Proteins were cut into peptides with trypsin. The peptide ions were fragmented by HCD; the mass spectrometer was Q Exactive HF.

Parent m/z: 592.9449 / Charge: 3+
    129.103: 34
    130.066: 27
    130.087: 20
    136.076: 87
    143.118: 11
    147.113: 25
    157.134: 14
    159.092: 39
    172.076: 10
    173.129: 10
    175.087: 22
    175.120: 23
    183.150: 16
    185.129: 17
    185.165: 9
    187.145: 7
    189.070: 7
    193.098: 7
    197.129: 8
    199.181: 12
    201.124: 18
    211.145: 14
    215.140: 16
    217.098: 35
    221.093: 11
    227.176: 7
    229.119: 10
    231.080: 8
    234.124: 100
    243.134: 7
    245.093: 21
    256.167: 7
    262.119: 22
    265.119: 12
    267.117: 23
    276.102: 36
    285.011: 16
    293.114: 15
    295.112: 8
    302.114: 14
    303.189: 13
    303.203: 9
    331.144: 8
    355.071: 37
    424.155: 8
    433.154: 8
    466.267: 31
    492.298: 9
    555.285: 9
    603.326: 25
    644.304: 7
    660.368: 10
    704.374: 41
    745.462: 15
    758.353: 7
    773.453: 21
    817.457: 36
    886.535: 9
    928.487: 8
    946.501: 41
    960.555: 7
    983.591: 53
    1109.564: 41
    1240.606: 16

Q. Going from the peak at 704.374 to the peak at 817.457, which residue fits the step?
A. The step is 113.083; leucine or isoleucine (L/I) has residue mass 113.084 and matches it.

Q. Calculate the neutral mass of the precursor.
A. 1775.813 Da, which is the difference m/z − 1.00728 multiplied by 3.

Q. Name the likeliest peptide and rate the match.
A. NFSGMMYEITHYGVK
Probability: 0.99

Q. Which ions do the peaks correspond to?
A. 147.113 = y1, 303.203 = y3, 466.267 = y4, 603.326 = y5, 704.374 = y6, 817.457 = y7, 946.501 = y8, 1109.564 = y9, 555.285 = y9++, 1240.606 = y10, 758.353 = y13++, 262.119 = b2, 129.103 = y1-H2O, 130.087 = y1-NH3, 928.487 = y8-H2O, 245.093 = b2-NH3, 331.144 = b3-H2O, 234.124 = a2, 187.145 = int(IT-CO), 189.070 = int(GM), 193.098 = int(YG-CO), 197.129 = int(IT-H2O), 215.140 = int(IT), 221.093 = int(YG), 243.134 = int(EI), 265.119 = int(YE-CO), 267.117 = int(MY-CO), 276.102 = int(SGM), 293.114 = int(YE), 295.112 = int(MY), 424.155 = int(MYE), 136.076 = imm Y

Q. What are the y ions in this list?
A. y1, y3, y4, y5, y6, y7, y8, y9, y10 and y13.